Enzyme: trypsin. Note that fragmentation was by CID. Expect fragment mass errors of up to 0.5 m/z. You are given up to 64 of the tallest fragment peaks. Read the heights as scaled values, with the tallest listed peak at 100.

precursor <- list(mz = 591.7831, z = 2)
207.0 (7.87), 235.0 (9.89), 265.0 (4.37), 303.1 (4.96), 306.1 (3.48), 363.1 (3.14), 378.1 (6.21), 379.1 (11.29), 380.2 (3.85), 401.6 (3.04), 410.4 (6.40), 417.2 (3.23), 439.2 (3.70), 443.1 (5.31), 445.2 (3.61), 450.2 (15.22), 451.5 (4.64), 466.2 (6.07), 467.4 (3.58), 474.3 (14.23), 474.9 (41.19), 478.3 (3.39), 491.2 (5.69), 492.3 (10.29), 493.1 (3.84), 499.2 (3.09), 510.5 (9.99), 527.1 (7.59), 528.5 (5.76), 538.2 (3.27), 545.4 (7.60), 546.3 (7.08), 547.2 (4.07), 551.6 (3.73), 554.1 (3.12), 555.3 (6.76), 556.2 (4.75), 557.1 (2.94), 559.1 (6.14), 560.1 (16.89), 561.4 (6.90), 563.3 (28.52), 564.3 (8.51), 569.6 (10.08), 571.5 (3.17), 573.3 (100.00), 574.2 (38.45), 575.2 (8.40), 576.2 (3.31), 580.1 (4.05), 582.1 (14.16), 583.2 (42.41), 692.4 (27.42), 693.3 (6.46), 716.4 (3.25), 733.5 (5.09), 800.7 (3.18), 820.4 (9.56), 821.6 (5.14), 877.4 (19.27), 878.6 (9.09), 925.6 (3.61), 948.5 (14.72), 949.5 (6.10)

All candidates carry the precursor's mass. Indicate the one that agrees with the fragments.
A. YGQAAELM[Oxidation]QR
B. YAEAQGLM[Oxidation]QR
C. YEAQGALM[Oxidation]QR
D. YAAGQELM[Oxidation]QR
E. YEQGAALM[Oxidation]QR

Option D, YAAGQELM[Oxidation]QR. Matching b and y ions: 7 for A, 9 for B, 7 for C, 16 for D and 6 for E.

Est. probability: 99%
Explained peaks: b2 = 235.0; y2 = 303.1; b3 = 306.1; b4 = 363.1; y3 = 450.2; b5-NH3 = 474.3; y8++ = 474.9; b5 = 491.2; y9++ = 510.5; y4-H2O = 545.4; y4 = 563.3; y4 isotope = 564.3; p-H2O++ = 583.2; y5 = 692.4; y5 isotope = 693.3; b7 = 733.5; y6 = 820.4; y6 isotope = 821.6; y7 = 877.4; y7 isotope = 878.6; y8 = 948.5; y8 isotope = 949.5